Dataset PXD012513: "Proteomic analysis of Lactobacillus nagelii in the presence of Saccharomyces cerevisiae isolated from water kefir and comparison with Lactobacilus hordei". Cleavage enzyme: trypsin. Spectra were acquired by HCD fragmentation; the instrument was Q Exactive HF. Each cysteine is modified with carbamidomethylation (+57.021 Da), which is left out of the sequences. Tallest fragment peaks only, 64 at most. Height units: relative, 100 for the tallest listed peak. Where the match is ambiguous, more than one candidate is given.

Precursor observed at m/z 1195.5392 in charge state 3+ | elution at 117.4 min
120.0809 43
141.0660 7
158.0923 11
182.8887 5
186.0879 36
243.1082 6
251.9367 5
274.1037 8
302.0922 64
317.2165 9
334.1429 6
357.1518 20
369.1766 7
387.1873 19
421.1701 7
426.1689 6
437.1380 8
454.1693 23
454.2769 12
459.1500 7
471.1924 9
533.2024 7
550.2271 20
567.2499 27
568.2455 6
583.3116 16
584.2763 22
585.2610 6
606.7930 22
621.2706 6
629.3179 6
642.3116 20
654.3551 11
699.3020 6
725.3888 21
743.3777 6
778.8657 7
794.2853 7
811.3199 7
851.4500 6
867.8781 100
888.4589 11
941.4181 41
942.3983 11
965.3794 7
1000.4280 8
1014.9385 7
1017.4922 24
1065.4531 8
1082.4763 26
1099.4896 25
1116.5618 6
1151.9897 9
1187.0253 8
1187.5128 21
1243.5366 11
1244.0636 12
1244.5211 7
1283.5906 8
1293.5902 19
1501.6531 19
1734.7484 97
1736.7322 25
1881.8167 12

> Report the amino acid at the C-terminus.
Lysine, symbol K.

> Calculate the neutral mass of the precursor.
It comes to 3583.596 Da, via (m/z − 1.00728) × 3.

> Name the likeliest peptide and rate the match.
NAGNNLDETAVLASDAFFPMDDCVEYAAEHGIK - near certain, 99%

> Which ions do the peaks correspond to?
317.2165 is y3, 454.2769 is y4, 583.3116 is y5, 654.3551 is y6, 725.3888 is y7, 888.4589 is y8, 1017.4922 is y9, 1116.5618 is y10, 1734.7484 is y15, 867.8781 is y15 2+, 1881.8167 is y16, 941.4181 is y16 2+, 1014.9385 is y17 2+, 1187.0253 is y21 2+, 1243.5366 is y22 2+, 186.0879 is b2, 243.1082 is b3, 357.1518 is b4, 471.1924 is b5, 584.2763 is b6, 699.3020 is b7, 1000.4280 is b10, 1099.4896 is b11, 454.1693 is b5-NH3, 567.2499 is b6-NH3, 811.3199 is b8-NH3, 1082.4763 is b11-NH3, 158.0923 is a2, 274.1037 is int. ASD, 387.1873 is int. LASD, 421.1701 is int. SDAF, 459.1500 is int. PMDD, 120.0809 is imm(F)

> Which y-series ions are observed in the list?
y3, y4, y5, y6, y7, y8, y9, y10, y15, y16, y17, y21 and y22.

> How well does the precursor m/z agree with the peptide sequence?
Theory gives m/z 1195.5363; the error is then +2.4 ppm.